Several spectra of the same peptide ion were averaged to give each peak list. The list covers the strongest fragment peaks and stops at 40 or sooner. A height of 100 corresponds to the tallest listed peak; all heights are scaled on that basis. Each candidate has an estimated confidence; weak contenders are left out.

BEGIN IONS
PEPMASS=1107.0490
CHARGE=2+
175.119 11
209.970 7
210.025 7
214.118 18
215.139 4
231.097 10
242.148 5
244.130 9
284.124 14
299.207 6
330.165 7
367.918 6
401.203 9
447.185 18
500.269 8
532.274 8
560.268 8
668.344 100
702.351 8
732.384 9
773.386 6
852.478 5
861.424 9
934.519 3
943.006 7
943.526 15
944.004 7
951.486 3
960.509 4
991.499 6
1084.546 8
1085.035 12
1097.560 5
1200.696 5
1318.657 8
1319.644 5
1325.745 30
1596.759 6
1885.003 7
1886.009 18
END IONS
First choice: TEVAVVYDPMRN[Deamidated]ELFTATR (prob. 85%)
Modifications: deamidation on N12
Molecular formula: C97H153N25O32S
Bond coverage: 5 of 18
Protein's organism: Escherichia coli
Fragment ions: 175.119: y1 | 231.097: b2 | 330.165: b3 | 401.203: b4 | 500.269: b5 | 1318.657: y11-H2O | 1319.644: y11-NH3

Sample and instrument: Sample: Escherichia coli. Fragmentation was done with HCD.